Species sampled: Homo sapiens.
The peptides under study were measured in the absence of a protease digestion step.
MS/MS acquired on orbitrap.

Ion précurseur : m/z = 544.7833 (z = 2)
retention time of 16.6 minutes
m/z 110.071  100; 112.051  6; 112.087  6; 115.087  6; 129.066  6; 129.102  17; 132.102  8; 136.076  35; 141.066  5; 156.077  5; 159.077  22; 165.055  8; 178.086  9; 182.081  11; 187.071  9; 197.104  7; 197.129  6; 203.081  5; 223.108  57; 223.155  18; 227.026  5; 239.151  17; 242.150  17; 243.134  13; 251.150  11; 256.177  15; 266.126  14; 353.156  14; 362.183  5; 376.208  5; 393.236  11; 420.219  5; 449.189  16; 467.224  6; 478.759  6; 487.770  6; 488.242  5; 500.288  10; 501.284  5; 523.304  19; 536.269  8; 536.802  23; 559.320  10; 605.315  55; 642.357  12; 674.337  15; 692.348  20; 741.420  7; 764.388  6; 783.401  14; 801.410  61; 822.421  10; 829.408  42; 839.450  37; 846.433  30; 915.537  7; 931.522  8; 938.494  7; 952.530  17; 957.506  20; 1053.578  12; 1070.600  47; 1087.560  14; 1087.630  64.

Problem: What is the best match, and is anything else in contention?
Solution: VRHPDSHQL
Probability: 99%

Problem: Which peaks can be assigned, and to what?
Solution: 110.071: immonium H | 112.087: immonium R-NH3 | 132.102: y1 | 239.151: b2-NH3 | 242.150: y2-H2O | 243.134: y2-NH3 | 256.177: b2 | 353.156: internal SHQ | 376.208: b3-NH3 | 393.236: b3 | 467.224: y4-NH3 | 536.269: prec-NH3++ | 605.315: b5 | 674.337: b6-H2O | 692.348: b6 | 801.410: a7 | 829.408: b7

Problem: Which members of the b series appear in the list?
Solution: b2, b3, b5, b6 and b7.

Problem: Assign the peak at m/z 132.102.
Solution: m/z 132.102 is due to y1, that is, the last residue (L), charge 1+.